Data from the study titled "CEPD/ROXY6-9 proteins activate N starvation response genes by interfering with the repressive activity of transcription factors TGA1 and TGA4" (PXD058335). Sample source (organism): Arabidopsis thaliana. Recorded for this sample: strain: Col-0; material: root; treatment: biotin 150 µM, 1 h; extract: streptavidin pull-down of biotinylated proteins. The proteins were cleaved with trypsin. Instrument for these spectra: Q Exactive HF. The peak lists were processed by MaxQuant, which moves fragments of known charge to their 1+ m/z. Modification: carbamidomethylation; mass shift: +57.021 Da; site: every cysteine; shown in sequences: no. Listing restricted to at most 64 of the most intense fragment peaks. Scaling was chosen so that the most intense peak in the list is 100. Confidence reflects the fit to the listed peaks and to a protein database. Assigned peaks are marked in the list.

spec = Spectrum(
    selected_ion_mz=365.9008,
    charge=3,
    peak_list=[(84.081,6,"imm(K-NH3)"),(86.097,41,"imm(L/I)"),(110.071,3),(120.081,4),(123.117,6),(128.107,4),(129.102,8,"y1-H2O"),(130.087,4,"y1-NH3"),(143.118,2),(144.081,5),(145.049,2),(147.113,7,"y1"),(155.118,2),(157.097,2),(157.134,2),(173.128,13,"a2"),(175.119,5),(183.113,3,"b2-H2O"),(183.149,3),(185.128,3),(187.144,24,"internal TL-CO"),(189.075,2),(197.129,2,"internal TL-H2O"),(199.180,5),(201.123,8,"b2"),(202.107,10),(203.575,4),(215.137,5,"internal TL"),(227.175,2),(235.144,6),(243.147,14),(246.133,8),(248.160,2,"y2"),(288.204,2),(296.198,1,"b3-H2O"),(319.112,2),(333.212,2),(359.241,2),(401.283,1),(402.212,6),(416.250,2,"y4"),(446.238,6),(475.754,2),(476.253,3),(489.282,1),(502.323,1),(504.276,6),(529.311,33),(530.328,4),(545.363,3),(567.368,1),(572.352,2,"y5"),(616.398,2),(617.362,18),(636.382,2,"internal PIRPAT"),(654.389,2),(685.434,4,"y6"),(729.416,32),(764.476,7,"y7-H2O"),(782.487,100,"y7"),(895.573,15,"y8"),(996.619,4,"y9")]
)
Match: VTLPIRPATK
Match confidence: 99%
Modified residues: none; Precursor error: -0.6 ppm; Share of listed intensity explained: 54%; Bond coverage: 8 of 9; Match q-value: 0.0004; Observed mass: 1094.681 Da; Order not fixed by the main ion series: P7-A8